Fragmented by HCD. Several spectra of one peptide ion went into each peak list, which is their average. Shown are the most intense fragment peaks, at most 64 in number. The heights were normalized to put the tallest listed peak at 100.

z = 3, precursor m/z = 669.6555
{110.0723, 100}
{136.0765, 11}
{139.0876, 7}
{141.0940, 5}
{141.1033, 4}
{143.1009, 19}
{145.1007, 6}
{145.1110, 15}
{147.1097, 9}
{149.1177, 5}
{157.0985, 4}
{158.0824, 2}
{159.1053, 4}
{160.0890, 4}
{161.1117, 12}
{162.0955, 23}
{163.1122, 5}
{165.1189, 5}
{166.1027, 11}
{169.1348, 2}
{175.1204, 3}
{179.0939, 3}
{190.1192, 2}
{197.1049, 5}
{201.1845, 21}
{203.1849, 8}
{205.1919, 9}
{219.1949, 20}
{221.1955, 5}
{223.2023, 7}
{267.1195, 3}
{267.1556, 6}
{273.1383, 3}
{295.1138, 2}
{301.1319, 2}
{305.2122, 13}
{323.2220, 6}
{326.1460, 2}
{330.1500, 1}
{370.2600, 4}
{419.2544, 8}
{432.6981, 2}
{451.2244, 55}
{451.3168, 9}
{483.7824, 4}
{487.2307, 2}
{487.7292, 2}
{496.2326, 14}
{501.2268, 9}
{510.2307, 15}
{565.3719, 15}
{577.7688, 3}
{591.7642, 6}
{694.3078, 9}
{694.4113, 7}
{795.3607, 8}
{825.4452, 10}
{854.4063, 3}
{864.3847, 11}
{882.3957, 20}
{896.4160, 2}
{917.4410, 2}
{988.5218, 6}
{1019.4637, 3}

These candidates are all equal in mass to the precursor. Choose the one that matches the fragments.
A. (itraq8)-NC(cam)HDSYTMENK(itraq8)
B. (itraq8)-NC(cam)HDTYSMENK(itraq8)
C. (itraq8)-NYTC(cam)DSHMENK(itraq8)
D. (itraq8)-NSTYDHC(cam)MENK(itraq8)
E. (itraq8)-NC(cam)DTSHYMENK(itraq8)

E

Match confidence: 99%
Annotated peaks: imm. H at 110.0723, imm. Y at 136.0765, int YM-28 at 267.1195, int HY-28 at 273.1383, int YM at 295.1138, int HY at 301.1319, whole tag at 305.2122, int TSH at 326.1460, b1 at 419.2544, y1 at 451.3168, b6-18^2+ at 501.2268, b6^2+ at 510.2307, y2 at 565.3719, b7^2+ at 591.7642, b3 at 694.3078, y3 at 694.4113, b4 at 795.3607, y4 at 825.4452, a5 at 854.4063, b5-18 at 864.3847, b5 at 882.3957, y5 at 988.5218, b6 at 1019.4637